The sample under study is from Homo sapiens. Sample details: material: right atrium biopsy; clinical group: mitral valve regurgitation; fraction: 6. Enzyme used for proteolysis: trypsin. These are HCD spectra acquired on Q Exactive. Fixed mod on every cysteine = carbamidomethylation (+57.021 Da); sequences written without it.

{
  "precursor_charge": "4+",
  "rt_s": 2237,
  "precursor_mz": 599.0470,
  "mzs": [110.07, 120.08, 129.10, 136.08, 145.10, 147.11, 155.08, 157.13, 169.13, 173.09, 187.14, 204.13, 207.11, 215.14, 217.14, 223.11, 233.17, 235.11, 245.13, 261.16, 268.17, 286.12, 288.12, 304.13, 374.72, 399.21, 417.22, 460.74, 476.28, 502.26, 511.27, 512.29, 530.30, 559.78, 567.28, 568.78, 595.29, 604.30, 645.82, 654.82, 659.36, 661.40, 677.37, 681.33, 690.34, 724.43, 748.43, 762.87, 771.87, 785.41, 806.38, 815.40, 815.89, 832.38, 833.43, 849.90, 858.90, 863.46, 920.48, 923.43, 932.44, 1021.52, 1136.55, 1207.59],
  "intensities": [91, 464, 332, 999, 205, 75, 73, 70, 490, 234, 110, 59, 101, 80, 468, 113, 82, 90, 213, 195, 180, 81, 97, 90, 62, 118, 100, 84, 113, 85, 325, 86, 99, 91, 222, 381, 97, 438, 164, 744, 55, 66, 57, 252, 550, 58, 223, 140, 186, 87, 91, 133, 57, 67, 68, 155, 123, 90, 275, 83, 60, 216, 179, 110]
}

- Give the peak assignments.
  147.11 y1+ +K, 204.13 y2+ +G, 261.16 y3+ +G, 476.28 y5+ +SK, 661.40 y7+ +GK, 748.43 y8+ +S, 374.72 y8++, 863.46 y9+ +D, 920.48 y10+ +G, 460.74 y10++, 1021.52 y11+ +T, 511.27 y11++, 1136.55 y12+ +D, 568.78 y12++, 1207.59 y13+ +A, 604.30 y13++, 654.82 y14++ +T, 690.34 y15++ +A, 771.87 y16++ +Y, 858.90 y18++ +SS, 932.44 y19++ +F, 245.13 b2+ +LM, 417.22 b4+ +AT, 530.30 b5+ +L, 677.37 b6+ +F, 129.10 y1-H2O+, 502.26 y11-H2O++, 559.78 y12-H2O++, 595.29 y13-H2O++, 645.82 y14-H2O++, 681.33 y15-H2O++, 762.87 y16-H2O++, 806.38 y17-H2O++, 849.90 y18-H2O++, 923.43 y19-H2O++, 399.21 b4-H2O+, 512.29 b5-H2O+, 659.36 b6-H2O+, 833.43 b8-H2O+, 217.14 a2+, 145.10 int(AT-CO), 155.08 int(AT-H2O), 173.09 int(AT), 187.14 int(TL-CO), 207.11 int(FS-CO), 215.14 int(TL), 235.11 int(FS), 286.12 int(MAT-H2O), 288.12 int(TAD), 304.13 int(MAT), 120.08 imm F, 136.08 imm Y

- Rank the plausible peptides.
  #1 LMATLFSSYATADTGDSGKSKGGK | confident

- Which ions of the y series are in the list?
  y1, y2, y3, y5, y7, y8, y9, y10, y11, y12, y13, y14, y15, y16, y18 and y19.